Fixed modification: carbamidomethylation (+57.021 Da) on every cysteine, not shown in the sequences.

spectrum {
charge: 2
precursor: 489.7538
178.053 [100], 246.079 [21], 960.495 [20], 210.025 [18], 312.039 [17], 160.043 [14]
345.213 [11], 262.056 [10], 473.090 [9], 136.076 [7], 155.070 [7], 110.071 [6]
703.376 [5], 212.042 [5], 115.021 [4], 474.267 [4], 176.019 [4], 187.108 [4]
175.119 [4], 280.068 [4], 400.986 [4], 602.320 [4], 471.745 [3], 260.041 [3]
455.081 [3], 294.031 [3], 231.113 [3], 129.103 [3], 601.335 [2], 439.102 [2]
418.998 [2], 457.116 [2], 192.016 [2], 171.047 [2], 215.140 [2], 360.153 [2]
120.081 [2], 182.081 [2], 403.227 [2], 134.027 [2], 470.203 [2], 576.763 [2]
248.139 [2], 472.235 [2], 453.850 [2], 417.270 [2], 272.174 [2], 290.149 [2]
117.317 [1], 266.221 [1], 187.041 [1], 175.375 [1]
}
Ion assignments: 175.119 y1; 290.149 y2; 403.227 y3; 474.267 y4; 602.320 y5; 703.376 y6; 360.153 b3-NH3; 248.139 a2; 120.081 Imm-F
Best match: QFTQALDR
Certainty: fairly high
Chemical formula: C42H67N13O14; Mass error: +0.0 ppm; Share of listed intensity explained: 8%; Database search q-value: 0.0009; Residues the ladder does not order: Q1-F2

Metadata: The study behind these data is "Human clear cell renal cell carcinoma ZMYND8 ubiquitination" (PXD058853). The specimen is from Homo sapiens. The study asks how the ubiquitin ligase adaptor SPOP modifies ZMYND8 in clear cell renal cell carcinoma and drives mTOR inhibitor resistance. For this dataset, tagged ZMYND8 was co-expressed with ubiquitin and SPOP in 293T cells and immunopurified (anti-HA or anti-Flag) to map ubiquitination sites. Sample details: strain: HEK293T; material: cell lysate immunoprecipitate; genotype: overexpression of tagged ZMYND8, ubiquitin and SPOP. The protease used was trypsin. Tandem mass spectra were obtained on LTQ Orbitrap Elite. The peak lists were processed by MaxQuant, which moves fragments of known charge to their 1+ m/z.